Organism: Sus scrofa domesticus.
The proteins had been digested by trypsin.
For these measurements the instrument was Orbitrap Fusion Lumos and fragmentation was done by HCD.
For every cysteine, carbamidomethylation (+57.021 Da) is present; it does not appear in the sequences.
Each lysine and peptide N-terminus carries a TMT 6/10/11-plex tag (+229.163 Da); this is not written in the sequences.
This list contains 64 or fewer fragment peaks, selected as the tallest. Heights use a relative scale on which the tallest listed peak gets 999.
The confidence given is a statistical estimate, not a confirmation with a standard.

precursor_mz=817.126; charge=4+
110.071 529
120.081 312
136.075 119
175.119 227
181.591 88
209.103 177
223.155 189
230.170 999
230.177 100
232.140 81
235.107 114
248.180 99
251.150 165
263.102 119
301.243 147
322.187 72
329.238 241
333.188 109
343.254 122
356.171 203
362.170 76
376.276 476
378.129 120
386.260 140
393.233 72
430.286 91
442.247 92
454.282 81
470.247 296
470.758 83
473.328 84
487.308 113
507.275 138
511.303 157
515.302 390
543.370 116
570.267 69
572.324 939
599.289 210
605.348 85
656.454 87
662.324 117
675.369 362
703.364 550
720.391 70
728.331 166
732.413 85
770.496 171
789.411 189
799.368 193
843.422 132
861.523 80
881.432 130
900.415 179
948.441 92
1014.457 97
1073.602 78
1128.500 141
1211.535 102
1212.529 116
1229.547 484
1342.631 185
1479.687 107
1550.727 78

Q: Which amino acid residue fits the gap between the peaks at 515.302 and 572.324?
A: That is a gap of 57.022, so it matches glycine (G) (residue mass 57.021).

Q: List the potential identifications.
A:
  VGEGMNMGSDFDVFAHITNNTAEEHTGR | very high, 99%

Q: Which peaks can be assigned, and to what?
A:
110.07	imm(H)
120.08	imm(F)
175.12	y(1)
209.10	int. AH
223.16	int. HI-CO
230.17	cleaved tag
232.14	y(2)
235.11	int. DF-CO
251.15	int. HI
263.10	int. DF
301.24	a(1)
322.19	int. AHI
329.24	b(1)
333.19	y(3)
356.17	int. FAH
362.17	int. FDV
378.13	int. DFD
386.26	b(2)
470.25	y(4)
487.31	a(3)
515.30	b(3)
572.32	b(4)
599.29	y(5)
675.37	a(5)
703.36	b(5)
728.33	y(6)
799.37	y(7)
900.42	y(8)
948.44	b(7)
1014.46	y(9)
1128.50	y(10)
1211.54	y(11)-H2O
1212.53	y(11)-NH3
1229.55	y(11)
1342.63	y(12)
1479.69	y(13)
1550.73	y(14)

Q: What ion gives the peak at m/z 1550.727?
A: m/z: 1550.727 | Ion: y(14) | Description: the last 14 residues (AHITNNTAEEHTGR), charge 1+